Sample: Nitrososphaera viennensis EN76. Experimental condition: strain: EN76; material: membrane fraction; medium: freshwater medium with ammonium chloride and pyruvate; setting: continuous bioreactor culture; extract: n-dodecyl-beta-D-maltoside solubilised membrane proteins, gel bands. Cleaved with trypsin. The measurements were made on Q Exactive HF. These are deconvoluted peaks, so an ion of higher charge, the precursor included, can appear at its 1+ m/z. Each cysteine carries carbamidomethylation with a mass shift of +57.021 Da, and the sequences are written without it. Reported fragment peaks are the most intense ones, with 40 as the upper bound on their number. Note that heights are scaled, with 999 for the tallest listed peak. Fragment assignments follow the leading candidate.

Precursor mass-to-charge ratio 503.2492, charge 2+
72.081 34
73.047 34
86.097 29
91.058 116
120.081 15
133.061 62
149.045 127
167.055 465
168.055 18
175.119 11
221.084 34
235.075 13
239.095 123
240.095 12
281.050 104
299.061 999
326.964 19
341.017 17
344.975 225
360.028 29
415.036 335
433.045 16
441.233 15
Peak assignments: none made
Proposed sequence: no peptide assigned
Precursor neutral mass: 1004.484 Da